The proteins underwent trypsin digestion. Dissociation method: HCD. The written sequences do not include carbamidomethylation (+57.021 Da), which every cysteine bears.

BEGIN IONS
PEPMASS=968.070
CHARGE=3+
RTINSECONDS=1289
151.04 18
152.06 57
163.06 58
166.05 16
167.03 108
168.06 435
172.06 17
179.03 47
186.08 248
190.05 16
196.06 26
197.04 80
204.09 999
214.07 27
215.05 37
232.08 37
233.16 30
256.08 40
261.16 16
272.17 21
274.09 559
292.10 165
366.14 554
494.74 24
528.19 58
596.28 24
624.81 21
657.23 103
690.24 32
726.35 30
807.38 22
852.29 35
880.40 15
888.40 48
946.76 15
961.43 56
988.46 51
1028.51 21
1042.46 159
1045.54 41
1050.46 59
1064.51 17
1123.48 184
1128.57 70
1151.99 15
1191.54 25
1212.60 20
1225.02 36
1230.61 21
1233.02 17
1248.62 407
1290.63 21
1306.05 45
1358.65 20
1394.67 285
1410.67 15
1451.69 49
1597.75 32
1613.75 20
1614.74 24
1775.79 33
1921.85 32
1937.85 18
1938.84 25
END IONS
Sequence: FLPSN[+1856.6556]GSAPR (90%)
Mods: an N-glycan of composition HexNAc3Hex5Fuc1NeuAc1 on N5
Molecular formula: C117H188N18O66
Calculated mass: 2901.1908 Da
Measured neutral mass: 2901.188 Da
Stretches of unproven order: F1-L2, P3-A8, P9-R10
Identified fragments:
- 272.17: y2+
- 261.16: b2+
- 233.16: a2+
- 168.06: oxonium HexNAc-2H2O
- 186.08: oxonium HexNAc-H2O
- 204.09: oxonium HexNAc
- 274.09: oxonium NeuAc-H2O
- 292.10: oxonium NeuAc
- 366.14: oxonium HexHexNAc
- 528.19: oxonium Hex2HexNAc
- 624.81: Y1++
- 657.23: oxonium HexHexNAcNeuAc
- 726.35: Y2++
- 807.38: Y3++
- 888.40: Y4++
- 1045.54: Y0+
- 1248.62: Y1+
- 1394.67: Y1+Fuc+
- 1451.69: Y2+
- 1597.75: Y2+Fuc+
- 1613.75: Y3+
- 1775.79: Y4+
- 1937.85: Y5+
- 1614.74: Y3+ M+1
- 1938.84: Y5+ M+1